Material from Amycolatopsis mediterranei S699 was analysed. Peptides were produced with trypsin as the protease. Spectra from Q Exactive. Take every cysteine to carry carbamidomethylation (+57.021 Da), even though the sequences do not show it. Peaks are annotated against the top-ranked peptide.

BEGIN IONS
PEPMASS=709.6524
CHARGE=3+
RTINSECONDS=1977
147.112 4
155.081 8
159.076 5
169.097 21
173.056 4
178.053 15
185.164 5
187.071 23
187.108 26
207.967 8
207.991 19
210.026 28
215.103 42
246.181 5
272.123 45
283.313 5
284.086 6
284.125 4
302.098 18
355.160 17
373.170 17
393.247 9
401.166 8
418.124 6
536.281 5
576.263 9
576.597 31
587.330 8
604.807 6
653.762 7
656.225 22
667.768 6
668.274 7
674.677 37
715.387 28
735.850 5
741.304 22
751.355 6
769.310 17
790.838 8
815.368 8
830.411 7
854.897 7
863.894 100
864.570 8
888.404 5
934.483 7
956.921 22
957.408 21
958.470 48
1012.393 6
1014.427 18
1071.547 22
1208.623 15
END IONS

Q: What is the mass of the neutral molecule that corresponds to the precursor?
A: By the relation M = (m/z − 1.00728) × 3, M is 2125.935 Da.

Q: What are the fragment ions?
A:
147.112 y1 +K
246.181 y2 +V
393.247 y3 +F
587.330 y5 +GH
715.387 y7 +GA
830.411 y8 +D
958.470 y10 +GA
1071.547 y11 +I
536.281 y11^2
1208.623 y12 +H
604.807 y12^2
815.368 y15^2 +CCT
863.894 y16^2 +P
956.921 y18^2 +GE
1014.427 y19^2 +D
215.103 b2 +VD
272.123 b3 +G
401.166 b4 +E
854.897 y16-18^2
187.108 a2
373.170 a4
159.076 GE-28 internal
173.056 DG internal
187.071 GE internal
284.086 DGE-18 internal
284.125 GEP internal
302.098 DGE internal
656.225 PCCTH internal
769.310 PCCTHI internal

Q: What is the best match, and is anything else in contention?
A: VDGEPCCTHIGADGAGHFVK
Estimated probability: 0.99